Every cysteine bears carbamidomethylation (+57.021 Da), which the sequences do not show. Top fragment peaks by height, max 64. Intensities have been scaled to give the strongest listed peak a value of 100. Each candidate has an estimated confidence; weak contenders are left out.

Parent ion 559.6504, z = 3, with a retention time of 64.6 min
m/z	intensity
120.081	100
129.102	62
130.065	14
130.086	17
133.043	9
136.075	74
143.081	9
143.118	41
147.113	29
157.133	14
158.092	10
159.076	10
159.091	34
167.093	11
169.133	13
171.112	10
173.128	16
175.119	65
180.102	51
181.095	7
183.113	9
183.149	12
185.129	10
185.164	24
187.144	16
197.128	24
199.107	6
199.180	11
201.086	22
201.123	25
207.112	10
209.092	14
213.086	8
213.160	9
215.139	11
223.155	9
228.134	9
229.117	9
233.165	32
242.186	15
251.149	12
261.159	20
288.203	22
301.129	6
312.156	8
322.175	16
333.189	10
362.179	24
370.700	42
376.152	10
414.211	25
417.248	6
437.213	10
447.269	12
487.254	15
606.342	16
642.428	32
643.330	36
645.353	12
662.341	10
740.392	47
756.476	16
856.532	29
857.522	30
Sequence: LYHILTPVPPEELR
Est. probability: 0.90
Other contenders: none
Formula: C79H125N19O21; Monoisotopic mass: 1675.9297 Da; Mass error: -0.2 ppm; Matched intensity: 25%; Cleavages seen: 6 of 13; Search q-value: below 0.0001; Protein match: Polynucleotide 5'-hydroxyl-kinase NOL9 (NOL9, Q5SY16); Residues: 620-633; Organism: Homo sapiens; Residues whose order the peaks leave open: L1-H3, I4-V8, P10-E11
Fragment matches:
120.081	100	?
129.102	62	?
130.065	14	?
130.086	17	?
133.043	9	?
136.075	74	Imm-Y
143.081	9	?
143.118	41	?
147.113	29	?
157.133	14	?
158.092	10	y1-NH3
159.076	10	?
159.091	34	?
167.093	11	?
169.133	13	?
171.112	10	?
173.128	16	?
175.119	65	y1
180.102	51	?
181.095	7	?
183.113	9	?
183.149	12	?
185.129	10	?
185.164	24	?
187.144	16	?
197.128	24	?
199.107	6	?
199.180	11	?
201.086	22	?
201.123	25	?
207.112	10	?
209.092	14	?
213.086	8	?
213.160	9	?
215.139	11	?
223.155	9	?
228.134	9	?
229.117	9	?
233.165	32	?
242.186	15	?
251.149	12	?
261.159	20	?
288.203	22	y2
301.129	6	?
312.156	8	?
322.175	16	y5++
333.189	10	?
362.179	24	?
370.700	42	y6++
376.152	10	?
414.211	25	b3
417.248	6	y3
437.213	10	?
447.269	12	?
487.254	15	?
606.342	16	?
642.428	32	?
643.330	36	y5
645.353	12	?
662.341	10	?
740.392	47	y6
756.476	16	?
856.532	29	?
857.522	30	?

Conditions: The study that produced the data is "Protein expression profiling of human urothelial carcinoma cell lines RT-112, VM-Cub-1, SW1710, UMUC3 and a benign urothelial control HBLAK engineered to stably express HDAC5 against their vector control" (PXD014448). Source species: Homo sapiens. Conditions of this sample: strain: UM-UC-3; material: cultured cells; genotype: empty vector control; health: urothelial carcinoma; medium: DMEM GlutaMAX with 10% fetal calf serum. Protease: trypsin. Instrument: Q Exactive, HCD.